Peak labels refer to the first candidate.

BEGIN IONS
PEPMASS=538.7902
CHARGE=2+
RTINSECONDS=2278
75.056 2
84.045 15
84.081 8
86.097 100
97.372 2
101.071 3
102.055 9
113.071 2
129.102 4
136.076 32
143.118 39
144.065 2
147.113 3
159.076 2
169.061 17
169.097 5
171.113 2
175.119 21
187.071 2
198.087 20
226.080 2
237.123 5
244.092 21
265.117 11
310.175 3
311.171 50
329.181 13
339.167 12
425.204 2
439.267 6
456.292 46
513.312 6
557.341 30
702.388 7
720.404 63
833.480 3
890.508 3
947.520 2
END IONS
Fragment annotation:
  175.119 y1
  456.292 y4
  557.341 y5
  720.404 y6
  833.480 y7
  890.508 y8
  187.071 b2
  244.092 b3
  439.267 y4-NH3
  702.388 y6-H2O
  169.061 b2-H2O
  226.080 b3-H2O
  339.167 b4-H2O
  102.055 a1
  159.076 a2
  143.118 GI-CO internal
  169.097 PA internal
  171.113 GI internal
  237.123 YT-CO internal
  265.117 YT internal
  84.045 immonium E-H2O
  86.097 immonium L/I
  136.076 immonium Y
Match: EGGIYTPALR [99%]
Monoisotopic mass: 1075.5662 Da | Share of listed intensity explained: 79% | Bond coverage: 6 of 9 | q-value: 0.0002 | Protein: NADH-quinone oxidoreductase subunit G (nuoG, Q8XCX2) | Location: 358-367 | Species: Escherichia coli | Order not shown by the fragments: E1-G2, P7-L9

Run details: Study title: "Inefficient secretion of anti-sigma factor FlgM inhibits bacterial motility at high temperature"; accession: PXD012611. Source species: Escherichia coli. SLS lysis with heat and sonication, reduction, alkylation, trypsin digestion, C18 cleanup; pooled peptides split into 6 high-pH fractions for library; nanoLC C18 on Q Exactive Plus, DDA top10 for library, DIA 19 windows for samples. Sample conditions: run type: fraction series; material: cells; pool: peptides of all growth temperatures (37°C and 42°C); extract: high pH reversed-phase peptide fraction. Digest: trypsin.